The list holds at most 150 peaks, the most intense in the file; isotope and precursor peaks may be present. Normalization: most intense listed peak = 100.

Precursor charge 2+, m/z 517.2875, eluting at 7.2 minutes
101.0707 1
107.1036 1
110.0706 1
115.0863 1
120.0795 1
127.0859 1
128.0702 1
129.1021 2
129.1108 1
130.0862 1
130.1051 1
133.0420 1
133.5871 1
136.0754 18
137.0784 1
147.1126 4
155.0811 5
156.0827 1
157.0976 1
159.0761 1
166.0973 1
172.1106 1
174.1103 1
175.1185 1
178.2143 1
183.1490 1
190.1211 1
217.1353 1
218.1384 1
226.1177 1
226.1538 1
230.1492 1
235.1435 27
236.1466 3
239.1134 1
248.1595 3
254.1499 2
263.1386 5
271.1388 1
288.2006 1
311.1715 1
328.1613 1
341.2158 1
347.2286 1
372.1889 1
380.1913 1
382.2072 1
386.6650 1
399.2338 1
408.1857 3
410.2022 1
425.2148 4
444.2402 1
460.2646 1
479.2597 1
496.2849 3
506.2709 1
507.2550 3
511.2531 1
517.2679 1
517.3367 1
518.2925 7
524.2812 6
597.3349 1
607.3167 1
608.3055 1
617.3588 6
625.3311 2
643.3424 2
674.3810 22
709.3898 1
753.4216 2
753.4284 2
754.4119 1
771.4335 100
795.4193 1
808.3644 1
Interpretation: YVPGVGNVTK
Assignment confidence: almost certain
Modified residues: none
Calculated mass: 1032.5604 Da
Bonds covered: 6 of 9
Residues the ladder does not order: Y1-V2, V5-N7
Matched peaks: 147.1126 y1, 248.1595 y2, 347.2286 y3, 617.3588 y6, 674.3810 y7, 771.4335 y8, 263.1386 b2, 129.1021 y1-H2O, 130.0862 y1-NH3, 230.1492 y2-H2O, 444.2402 y4-NH3, 753.4284 y8-H2O, 754.4119 y8-NH3, 235.1435 a2, 127.0859 int. PG-CO, 155.0811 int. PG, 157.0976 int. GV, 254.1499 int. VPG, 271.1388 int. VGN, 311.1715 int. PGVG, 328.1613 int. GVGN, 372.1889 int. GNVT, 425.2148 int. PGVGN, 524.2812 int. PGVGNV, 136.0754 imm Y, 130.1051 y1-H2O isotope, 137.0784 imm Y isotope, 156.0827 int. PG isotope, 236.1466 a2 isotope

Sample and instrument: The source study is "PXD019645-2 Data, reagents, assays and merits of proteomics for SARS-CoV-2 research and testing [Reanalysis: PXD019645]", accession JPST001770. The proteins were cleaved with trypsin. Note that the instrument was Orbitrap Fusion Lumos.